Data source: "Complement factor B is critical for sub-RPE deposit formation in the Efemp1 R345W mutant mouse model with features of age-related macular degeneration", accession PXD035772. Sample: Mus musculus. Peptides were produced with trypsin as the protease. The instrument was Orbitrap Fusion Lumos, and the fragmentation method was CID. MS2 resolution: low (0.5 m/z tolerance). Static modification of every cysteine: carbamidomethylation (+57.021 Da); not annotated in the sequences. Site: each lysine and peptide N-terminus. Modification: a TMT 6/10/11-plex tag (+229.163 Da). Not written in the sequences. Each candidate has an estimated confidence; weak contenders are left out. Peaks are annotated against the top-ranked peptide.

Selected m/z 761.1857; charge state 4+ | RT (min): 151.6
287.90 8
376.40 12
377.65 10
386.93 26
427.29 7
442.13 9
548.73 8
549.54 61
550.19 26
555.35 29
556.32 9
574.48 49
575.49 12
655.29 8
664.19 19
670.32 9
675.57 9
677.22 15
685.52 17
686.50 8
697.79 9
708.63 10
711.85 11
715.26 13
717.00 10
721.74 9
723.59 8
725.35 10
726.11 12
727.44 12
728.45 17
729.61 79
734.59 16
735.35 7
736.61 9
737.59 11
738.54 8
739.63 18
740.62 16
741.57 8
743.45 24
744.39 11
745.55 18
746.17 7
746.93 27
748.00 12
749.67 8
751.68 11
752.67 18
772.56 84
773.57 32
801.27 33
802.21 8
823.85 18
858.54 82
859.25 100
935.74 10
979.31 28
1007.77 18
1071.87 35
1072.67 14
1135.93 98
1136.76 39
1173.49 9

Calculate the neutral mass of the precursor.
Applying (m/z − 1.00728) × 4 yields 3040.714 Da.

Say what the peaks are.
- 376.40: y1 +K
- 574.48: y3 +PT
- 287.90: y3 2+
- 675.57: y4 +T
- 772.56: y5 +P
- 386.93: y5 2+
- 721.74: y12 2+
- 549.54: b7 2+
- 677.22: b10 2+ +PSA
- 727.44: b11 2+ +T
- 801.27: b12 2+ +F
- 858.54: b13 2+ +D
- 935.74: b15 2+ +PG
- 979.31: b16 2+ +S
- 1007.77: b17 2+ +G
- 1071.87: b18 2+ +Q
- 1135.93: b19 2+ +Q
- 723.59: b6-NH3
- 575.49: y3 M+1
- 773.57: y5 M+1

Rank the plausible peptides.
1. LAAAALKPSATFDPGSGQQPTPTK (prob. 99%)

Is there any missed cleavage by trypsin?
Count: 0.